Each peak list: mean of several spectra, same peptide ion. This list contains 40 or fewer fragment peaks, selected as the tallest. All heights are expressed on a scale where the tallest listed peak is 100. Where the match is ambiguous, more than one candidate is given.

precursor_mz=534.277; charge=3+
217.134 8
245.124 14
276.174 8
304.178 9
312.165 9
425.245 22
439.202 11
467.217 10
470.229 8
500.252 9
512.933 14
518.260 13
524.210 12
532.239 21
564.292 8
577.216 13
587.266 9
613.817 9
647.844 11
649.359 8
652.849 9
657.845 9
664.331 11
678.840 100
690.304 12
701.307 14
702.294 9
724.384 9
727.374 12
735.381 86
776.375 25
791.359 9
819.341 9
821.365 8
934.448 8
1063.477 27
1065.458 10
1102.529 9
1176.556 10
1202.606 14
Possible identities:
#1 MIYRPDTGEILGVH (99%)
Mods: none
Molecular formula: C71H113N19O21S
Monoisotopic mass: 1599.8079 Da
Explained intensity: 60%
Backbone bonds with an ion: 9 of 13
Peak labels:
217.134 8 a2
245.124 14 b2
276.174 8 unknown
304.178 9 unknown
312.165 9 y3
425.245 22 y4
439.202 11 b7 2+
467.217 10 unknown
470.229 8 internal RPDT
500.252 9 unknown
512.933 14 unknown
518.260 13 unknown
524.210 12 unknown
532.239 21 b9 2+
564.292 8 b4
577.216 13 unknown
587.266 9 unknown
613.817 9 unknown
647.844 11 unknown
649.359 8 y6-H2O
652.849 9 unknown
657.845 9 unknown
664.331 11 unknown
678.840 100 y12 2+
690.304 12 unknown
701.307 14 unknown
702.294 9 unknown
724.384 9 y7
727.374 12 unknown
735.381 86 y13 2+
776.375 25 b6
791.359 9 unknown
819.341 9 unknown
821.365 8 unknown
934.448 8 b8
1063.477 27 b9
1065.458 10 unknown
1102.529 9 unknown
1176.556 10 b10
1202.606 14 unknown

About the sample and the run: The sample under study is from Zea mays. Dissociation method: CID.